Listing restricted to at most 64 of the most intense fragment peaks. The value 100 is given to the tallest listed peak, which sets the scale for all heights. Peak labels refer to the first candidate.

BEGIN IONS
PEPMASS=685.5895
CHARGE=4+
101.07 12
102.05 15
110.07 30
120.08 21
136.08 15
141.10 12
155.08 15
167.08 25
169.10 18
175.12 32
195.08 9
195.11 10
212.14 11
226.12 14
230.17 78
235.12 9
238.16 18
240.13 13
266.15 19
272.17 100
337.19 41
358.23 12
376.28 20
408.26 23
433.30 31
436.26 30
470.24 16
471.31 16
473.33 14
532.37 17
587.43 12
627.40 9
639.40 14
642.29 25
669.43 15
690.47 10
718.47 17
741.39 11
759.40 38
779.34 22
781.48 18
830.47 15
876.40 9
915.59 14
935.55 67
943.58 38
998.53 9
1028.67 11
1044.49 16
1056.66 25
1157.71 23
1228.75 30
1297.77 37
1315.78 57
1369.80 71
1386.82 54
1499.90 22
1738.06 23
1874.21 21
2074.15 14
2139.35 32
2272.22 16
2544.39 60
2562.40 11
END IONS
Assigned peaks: 101.07: Imm-Q; 102.05: Imm-E; 110.07: Imm-H; 175.12: y1; 226.12: PQ internal; 230.17: intact tag; 235.12: PH internal; 272.17: y2; 408.26: b3++; 470.24: y4-H3PO4; 587.43: b1; 642.29: y17+++; 690.47: a2; 718.47: b2; 779.34: y7-H3PO4; 876.40: y8-H3PO4; 915.59: a4; 943.58: b4; 1028.67: a5; 1056.66: b5; 1157.71: b6; 1228.75: b7; 1297.77: b8-H2O; 1315.78: b8; 1369.80: b9-NH3; 1386.82: b9; 1499.90: b10; 2074.15: b16-H3PO4
Peptide candidates:
* (+229.16)-K(+229.16)MPQLTASAIVS(+79.97)PHGDES(+79.97)PR (99%)
Modified residues: a TMT 6/10/11-plex tag on the N-terminus, a TMT 6/10/11-plex tag on K1, phosphorylation on S12 and phosphorylation on S18
Formula: C106[13C]8H191N29[15N]2O40P2S
Calculated mass: 2738.3270 Da
Precursor error: +0.7 ppm
Protein: TAF6-like RNA polymerase II p300/CBP-associated factor-associated factor 65 kDa subunit 6L (TAF6L, Q9Y6J9)
Position in protein: 484-503
Species: Homo sapiens

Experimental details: The biological source of the sample is Homo sapiens. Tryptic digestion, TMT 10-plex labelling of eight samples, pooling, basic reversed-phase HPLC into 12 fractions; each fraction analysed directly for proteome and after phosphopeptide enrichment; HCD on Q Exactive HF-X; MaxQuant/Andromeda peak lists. Experimental condition: strain: iPSC line with NKX2-1 GFP and SFTPC tdTomato reporters; material: iPSC-derived alveolar epithelial type 2 cells; genotype: doxycycline-inducible KRAS G12D in AAVS1; extract: phosphopeptide enrichment; tmt mix: doxycycline vs vehicle. Peptides were produced with trypsin as the protease. Data were collected on Q Exactive HF-X. Peaks come from MaxQuant's processed lists, in which most multiply charged fragments are given as 1+.